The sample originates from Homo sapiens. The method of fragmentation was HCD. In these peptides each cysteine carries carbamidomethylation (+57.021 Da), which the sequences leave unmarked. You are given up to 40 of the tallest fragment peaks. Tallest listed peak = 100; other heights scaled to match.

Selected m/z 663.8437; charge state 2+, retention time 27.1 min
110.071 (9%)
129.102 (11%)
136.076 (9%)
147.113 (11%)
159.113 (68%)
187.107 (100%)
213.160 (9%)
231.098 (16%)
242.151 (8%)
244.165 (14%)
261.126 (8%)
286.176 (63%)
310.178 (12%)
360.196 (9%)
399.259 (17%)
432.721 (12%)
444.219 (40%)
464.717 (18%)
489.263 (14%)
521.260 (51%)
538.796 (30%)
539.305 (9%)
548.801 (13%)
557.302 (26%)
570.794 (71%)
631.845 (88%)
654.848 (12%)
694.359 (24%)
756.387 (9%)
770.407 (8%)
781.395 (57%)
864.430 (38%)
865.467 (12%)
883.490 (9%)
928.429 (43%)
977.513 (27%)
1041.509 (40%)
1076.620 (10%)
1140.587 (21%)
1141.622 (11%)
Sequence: SVVLM[Oxidation]SHLGRPD, probability 99%
Calculated monoisotopic mass: 1325.6762 Da
Explained intensity: 87%
Cleavages seen: 8 of 11
Source protein: Phosphoglycerate kinase 1 (PGK1, P00558)
Position in protein: 57-68
Residues the ladder does not order: S1-V2, G9-R10, P11-D12
Marked peaks: 187.107: b2, 631.845: precursor-CH4SO 2+, 570.794: y10 2+, 159.113: a2, 286.176: b3, 781.395: y7, 521.260: y9 2+, 928.429: y8, 444.219: y4, 1041.509: y9, 864.430: y8-CH4SO, 538.796: y10-CH4SO 2+, 977.513: y9-CH4SO, 557.302: y5, 694.359: y6, 1140.587: y10, 464.717: y8 2+, 399.259: b4, 231.098: y2, 489.263: y9-CH4SO 2+, 548.801: b10 2+, 865.467: b8-H2O, 432.721: y8-CH4SO 2+, 360.196: internal-VLM[Oxidation], 110.071: immonium H, 213.160: internal-VL, 261.126: internal-LM[Oxidation]